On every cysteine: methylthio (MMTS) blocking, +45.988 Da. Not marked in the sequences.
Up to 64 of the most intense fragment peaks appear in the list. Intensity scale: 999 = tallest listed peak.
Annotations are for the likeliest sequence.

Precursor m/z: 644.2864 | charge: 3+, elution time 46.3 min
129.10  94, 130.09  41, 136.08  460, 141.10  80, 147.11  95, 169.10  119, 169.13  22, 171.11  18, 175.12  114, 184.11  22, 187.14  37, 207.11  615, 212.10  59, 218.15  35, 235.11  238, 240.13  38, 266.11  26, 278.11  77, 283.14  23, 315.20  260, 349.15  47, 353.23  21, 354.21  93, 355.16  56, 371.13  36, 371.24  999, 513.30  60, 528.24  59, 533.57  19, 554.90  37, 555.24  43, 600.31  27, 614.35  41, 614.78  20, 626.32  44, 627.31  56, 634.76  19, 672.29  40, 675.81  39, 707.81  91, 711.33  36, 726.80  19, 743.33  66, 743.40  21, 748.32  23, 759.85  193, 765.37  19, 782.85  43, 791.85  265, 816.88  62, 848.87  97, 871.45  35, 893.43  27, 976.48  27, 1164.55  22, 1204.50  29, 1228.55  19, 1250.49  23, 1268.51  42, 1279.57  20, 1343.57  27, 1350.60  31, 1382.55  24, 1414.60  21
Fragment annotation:
ion	m/z
a2	207.11
imm. Y	136.08
y16(2+)	791.85
y3	315.20
b2	235.11
y16-64(2+)	759.85
internal PA	169.10
y17(2+)	848.87
y1	147.11
y1-18	129.10
y14(2+)	707.81
internal PA-28	141.10
internal YN	278.11
y15(2+)	743.33
y17-64(2+)	816.88
y5	513.30
internal NP	212.10
y16(3+)	528.24
internal PAAD	355.16
b3	349.15
y16-18(2+)	782.85
y1-17	130.09
y6	614.35
y13(2+)	672.29
y14-64(2+)	675.81
internal PAA	240.13
y15-64(2+)	711.33
y2	218.15
y14-64	1350.60
y9	893.43
y13	1343.57
internal NPA	283.14
internal NP-28	184.11
y12-64	1164.55
y14	1414.60
y13-64	1279.57
y12(2+)	614.78
y7	765.37
y12	1228.55
Likeliest peptide: AYNPAADSTM[Oxidation]GAETPTPAK and a sodium ion in place of a proton (+21.982 Da), position not fixed by the fragments - 0.90
Protein match: Nop domain-containing protein (AXG93_3105s1200, A0A176WKQ4)
Location: 532-550
Species: Marchantia polymorpha
Measured neutral mass: 1929.837 Da

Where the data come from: Species sampled: Marchantia polymorpha. Proteins were cut into peptides with trypsin. Precursors were fragmented using HCD; instrument: Orbitrap Exploris 480.